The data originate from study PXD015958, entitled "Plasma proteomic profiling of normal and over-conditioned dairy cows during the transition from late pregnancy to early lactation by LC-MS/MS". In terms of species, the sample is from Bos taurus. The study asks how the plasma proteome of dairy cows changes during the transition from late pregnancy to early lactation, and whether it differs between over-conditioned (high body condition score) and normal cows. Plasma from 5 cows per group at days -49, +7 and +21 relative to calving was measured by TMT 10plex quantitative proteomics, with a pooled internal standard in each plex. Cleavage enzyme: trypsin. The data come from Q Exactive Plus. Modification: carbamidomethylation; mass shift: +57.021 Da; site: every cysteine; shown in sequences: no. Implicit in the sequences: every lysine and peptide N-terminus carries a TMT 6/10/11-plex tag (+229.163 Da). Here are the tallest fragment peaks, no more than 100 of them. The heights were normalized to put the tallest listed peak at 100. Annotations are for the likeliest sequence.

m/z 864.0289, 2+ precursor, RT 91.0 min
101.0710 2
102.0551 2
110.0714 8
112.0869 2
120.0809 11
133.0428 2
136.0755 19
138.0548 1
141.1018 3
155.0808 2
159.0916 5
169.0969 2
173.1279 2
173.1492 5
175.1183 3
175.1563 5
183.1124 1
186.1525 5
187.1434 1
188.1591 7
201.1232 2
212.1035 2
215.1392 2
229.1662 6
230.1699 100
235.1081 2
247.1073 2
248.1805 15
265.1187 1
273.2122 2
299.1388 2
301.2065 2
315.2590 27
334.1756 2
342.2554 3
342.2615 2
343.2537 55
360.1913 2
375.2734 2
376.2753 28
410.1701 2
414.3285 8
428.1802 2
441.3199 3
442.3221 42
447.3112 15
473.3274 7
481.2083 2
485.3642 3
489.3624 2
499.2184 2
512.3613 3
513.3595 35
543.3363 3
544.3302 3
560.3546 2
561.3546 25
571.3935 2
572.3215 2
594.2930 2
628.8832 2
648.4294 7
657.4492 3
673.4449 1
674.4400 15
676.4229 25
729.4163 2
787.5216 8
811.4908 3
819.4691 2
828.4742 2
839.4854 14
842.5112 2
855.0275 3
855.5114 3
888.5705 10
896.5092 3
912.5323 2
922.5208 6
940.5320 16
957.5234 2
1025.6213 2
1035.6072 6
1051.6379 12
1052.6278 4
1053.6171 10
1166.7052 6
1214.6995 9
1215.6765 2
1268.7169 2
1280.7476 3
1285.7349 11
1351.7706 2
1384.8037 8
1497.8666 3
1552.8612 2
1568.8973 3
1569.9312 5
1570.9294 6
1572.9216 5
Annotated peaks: 136.0755: imm Y | 187.1434: int. TL-CO | 215.1392: int. TL | 230.1699: intact tag | 235.1081: int. AY | 247.1073: int. YT-H2O | 265.1187: int. YT | 315.2590: a1 | 334.1756: int. VAY | 343.2537: b1 | 376.2753: y1 | 410.1701: int. YYT-H2O | 414.3285: a2 | 428.1802: int. YYT | 442.3221: b2 | 447.3112: y2 | 485.3642: a3 | 499.2184: int. AYYT | 513.3595: b3 | 544.3302: y3-NH3 | 561.3546: y3 | 648.4294: a4 | 674.4400: y4 | 676.4229: b4 | 787.5216: y5 | 811.4908: a5 | 839.4854: b5 | 855.0275: precursor-H2O^2 | 855.5114: precursor-NH3^2 | 888.5705: y6 | 912.5323: a6 | 922.5208: b6-H2O | 940.5320: b6 | 1025.6213: a7 | 1035.6072: b7-H2O | 1051.6379: y7 | 1053.6171: b7 | 1166.7052: b8 | 1214.6995: y8 | 1268.7169: y9-NH3 | 1280.7476: b9 | 1285.7349: y9 | 1351.7706: b10 | 1384.8037: y10
Suggested sequence: LVAYYTLINAK
Estimated probability: 99%
Modifications: only the fixed ones
Formula: C77[13C]8H137N15[15N]2O20
Calculated mass: 1726.0435 Da
Share of listed intensity explained: 75%
Cleavages seen: 10 of 10
Protein's organism: Bos taurus
Precursor neutral mass: 1726.043 Da
Stretches of unproven order: none